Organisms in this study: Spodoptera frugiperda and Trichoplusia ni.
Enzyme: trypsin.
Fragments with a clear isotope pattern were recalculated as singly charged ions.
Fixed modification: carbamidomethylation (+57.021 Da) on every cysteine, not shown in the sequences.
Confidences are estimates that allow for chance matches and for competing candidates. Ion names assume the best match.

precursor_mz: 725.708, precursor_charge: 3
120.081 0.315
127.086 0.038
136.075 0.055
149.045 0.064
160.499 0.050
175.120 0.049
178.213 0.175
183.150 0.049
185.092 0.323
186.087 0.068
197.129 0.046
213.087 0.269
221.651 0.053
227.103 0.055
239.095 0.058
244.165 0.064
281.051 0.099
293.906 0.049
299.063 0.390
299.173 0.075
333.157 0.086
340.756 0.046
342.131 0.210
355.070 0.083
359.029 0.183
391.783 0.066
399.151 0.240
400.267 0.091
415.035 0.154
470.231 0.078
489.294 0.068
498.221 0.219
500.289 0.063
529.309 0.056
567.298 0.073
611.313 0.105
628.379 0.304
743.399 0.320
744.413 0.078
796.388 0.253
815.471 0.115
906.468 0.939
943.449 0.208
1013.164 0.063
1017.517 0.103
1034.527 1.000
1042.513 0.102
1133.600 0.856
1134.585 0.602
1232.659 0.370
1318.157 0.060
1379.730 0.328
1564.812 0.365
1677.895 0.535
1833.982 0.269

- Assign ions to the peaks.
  {"y2 +PK": 244.165, "y3 +R": 400.267, "y4 +E": 529.309, "y5 +V": 628.379, "y6 +D": 743.399, "y7 +Y": 906.468, "y8 +Q": 1034.527, "y9 +V": 1133.600, "y9++": 567.298, "y10 +V": 1232.659, "y11 +F": 1379.730, "y13 +GQ": 1564.812, "y14 +L": 1677.895, "y16 +GV": 1833.982, "b2 +DP": 213.087, "b3 +E": 342.131, "b4 +G": 399.151, "b5 +V": 498.221, "b6 +L": 611.313, "b8 +GQ": 796.388, "b9 +F": 943.449, "b10 +V": 1042.513, "a2": 185.092, "internal-GQ": 186.087, "internal-PE": 227.103, "internal-LGQ": 299.173, "internal-GQF": 333.157, "imm F": 120.081, "imm Y": 136.075}

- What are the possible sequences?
  DPEGVLGQFVVQYDVERPK
Probability: 98%
Competing matches: nothing close

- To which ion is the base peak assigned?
  m/z: 1034.527 | Ion: y8 | Description: the last 8 residues (QYDVERPK), charge 1+